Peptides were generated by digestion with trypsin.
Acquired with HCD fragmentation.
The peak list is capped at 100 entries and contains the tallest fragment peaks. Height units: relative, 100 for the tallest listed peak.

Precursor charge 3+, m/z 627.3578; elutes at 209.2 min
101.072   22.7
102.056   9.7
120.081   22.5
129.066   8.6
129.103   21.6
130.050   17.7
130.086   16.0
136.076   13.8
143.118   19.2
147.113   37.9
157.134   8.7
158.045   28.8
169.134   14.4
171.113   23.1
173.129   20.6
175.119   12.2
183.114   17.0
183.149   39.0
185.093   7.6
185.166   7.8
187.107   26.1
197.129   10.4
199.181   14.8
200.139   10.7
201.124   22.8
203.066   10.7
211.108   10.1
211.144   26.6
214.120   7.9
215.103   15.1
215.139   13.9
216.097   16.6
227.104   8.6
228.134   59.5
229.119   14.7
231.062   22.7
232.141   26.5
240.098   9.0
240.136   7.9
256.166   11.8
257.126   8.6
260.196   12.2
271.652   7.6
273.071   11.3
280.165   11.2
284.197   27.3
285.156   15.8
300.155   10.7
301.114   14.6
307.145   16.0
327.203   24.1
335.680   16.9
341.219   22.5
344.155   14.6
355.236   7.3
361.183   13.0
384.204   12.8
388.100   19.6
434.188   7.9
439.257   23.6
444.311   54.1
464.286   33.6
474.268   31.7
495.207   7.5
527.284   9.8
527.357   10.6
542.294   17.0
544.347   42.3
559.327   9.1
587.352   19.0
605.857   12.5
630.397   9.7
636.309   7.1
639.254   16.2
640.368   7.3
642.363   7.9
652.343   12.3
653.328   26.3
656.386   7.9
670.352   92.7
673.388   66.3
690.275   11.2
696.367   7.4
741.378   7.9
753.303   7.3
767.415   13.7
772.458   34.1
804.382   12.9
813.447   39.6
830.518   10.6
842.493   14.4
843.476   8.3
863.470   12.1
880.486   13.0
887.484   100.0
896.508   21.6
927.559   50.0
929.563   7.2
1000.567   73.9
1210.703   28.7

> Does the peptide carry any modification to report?
The answer is no.

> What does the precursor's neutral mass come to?
In daltons, 1879.052, from (m/z − 1.00728) × 3.

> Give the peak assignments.
* 147.113 = y1 +K
* 260.196 = y2 +I
* 544.347 = y5 +GNL
* 673.388 = y6 +E
* 772.458 = y7 +V
* 887.484 = y8 +D
* 1000.567 = y9 +L
* 1210.703 = y11 +PL
* 605.857 = y11²⁺
* 228.134 = b2 +LN
* 327.203 = b3 +V
* 542.294 = b5 +SQ
* 670.352 = b6 +Q
* 880.486 = b8 +PL
* 129.103 = y1-H2O
* 130.086 = y1-NH3
* 211.108 = b2-NH3
* 652.343 = b6-H2O
* 653.328 = b6-NH3
* 863.470 = b8-NH3
* 200.139 = a2
* 285.156 = internal-GNL
* 301.114 = internal-EGN
* 341.219 = internal-NLI
* 344.155 = internal-SQQ
* 439.257 = internal-PLLD
* 101.072 = immonium Q
* 102.056 = immonium E

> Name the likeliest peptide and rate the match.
{"LNVSQQPLLDVEGNLIK": 0.99}

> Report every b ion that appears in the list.
b2, b3, b5, b6 and b8.

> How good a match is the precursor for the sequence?
Calculation gives m/z 627.3544, hence an error of +5.4 ppm.